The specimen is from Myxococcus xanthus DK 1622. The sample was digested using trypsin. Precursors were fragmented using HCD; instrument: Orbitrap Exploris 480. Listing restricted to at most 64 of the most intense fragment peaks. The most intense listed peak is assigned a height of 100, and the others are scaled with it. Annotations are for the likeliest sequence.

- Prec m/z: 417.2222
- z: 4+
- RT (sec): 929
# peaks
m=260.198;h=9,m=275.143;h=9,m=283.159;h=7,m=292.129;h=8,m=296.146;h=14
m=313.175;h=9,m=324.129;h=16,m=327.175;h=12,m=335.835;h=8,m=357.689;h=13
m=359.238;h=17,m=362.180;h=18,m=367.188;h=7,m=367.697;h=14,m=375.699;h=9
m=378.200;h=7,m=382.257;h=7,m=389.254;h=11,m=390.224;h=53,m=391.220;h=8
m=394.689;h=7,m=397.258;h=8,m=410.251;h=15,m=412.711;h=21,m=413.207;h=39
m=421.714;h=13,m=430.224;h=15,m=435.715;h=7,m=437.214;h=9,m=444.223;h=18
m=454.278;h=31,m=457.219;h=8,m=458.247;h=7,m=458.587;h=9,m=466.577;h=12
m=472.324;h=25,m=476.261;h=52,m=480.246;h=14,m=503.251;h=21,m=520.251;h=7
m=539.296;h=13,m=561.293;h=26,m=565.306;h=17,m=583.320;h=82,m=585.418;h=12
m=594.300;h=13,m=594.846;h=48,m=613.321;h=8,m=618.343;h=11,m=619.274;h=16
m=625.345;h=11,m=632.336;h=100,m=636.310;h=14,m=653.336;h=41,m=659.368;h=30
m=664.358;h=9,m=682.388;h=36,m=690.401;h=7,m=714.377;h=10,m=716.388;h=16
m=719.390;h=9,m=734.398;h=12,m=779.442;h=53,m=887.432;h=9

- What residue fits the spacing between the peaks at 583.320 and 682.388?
  The step is 99.068; valine (V) has residue mass 99.068 and matches it.

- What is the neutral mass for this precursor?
  1664.860 Da, obtained as 4 × (m/z − 1.00728).

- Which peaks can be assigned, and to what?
  260.198: y2
283.159: y5-18(2+)
324.129: int(EGH)
390.224: y7(2+)
394.689: b7(2+)
397.258: y3
410.251: int(GRPV)
437.214: int(EGHL)
444.223: b8(2+)
454.278: y4
457.219: int(NEGR)
520.251: int(PVEGH)
565.306: y5-18
583.320: y5
594.846: y11(2+)
659.368: y12(2+)
682.388: y6
716.388: y13(2+)
779.442: y7
887.432: b8

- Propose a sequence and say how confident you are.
  SFNEGRPVPVEGHLK
Probability: 99%
Close rivals: none

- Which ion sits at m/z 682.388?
  m/z 682.388 is due to y6, that is, the last 6 residues (VEGHLK), charge 1+.